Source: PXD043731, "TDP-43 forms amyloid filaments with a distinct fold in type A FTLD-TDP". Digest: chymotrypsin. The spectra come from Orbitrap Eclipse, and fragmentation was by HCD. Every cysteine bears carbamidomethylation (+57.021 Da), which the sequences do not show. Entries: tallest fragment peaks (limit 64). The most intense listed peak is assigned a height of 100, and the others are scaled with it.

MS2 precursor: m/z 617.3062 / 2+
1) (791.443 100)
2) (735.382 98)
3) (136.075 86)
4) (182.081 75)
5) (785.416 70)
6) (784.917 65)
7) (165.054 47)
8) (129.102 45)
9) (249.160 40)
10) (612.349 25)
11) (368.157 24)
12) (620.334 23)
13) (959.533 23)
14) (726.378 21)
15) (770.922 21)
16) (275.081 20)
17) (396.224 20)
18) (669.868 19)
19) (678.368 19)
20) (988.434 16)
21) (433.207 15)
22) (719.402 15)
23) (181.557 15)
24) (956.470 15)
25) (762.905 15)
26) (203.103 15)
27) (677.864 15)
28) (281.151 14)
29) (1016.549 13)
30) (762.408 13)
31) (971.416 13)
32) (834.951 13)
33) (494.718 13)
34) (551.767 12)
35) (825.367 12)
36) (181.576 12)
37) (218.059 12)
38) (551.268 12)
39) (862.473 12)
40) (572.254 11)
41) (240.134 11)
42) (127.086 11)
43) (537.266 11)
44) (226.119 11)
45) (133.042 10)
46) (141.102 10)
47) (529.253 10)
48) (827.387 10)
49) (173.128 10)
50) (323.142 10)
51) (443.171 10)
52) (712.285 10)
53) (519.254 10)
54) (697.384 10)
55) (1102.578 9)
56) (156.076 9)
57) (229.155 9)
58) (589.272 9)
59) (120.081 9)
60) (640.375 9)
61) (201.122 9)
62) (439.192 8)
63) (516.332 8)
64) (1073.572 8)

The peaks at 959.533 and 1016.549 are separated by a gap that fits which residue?
gap=57.016; residue=glycine (G); residue mass=57.021

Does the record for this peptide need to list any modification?
No reportable modification.

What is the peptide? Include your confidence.
CGGPAPGVRTVY
Est. probability: 99%

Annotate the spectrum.
133.042: a1 | 136.075: imm. Y | 182.081: y1 | 218.059: b2 | 226.119: int. GPA | 275.081: b3 | 281.151: y2 | 396.224: y7²⁺ | 443.171: b5 | 620.334: y5-NH3 | 791.443: y7 | 862.473: y8 | 959.533: y9 | 1016.549: y10 | 1073.572: y11

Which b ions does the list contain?
b2, b3 and b5.

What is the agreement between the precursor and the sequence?
The mass error is +0.5 ppm, as the calculated m/z is 617.3059.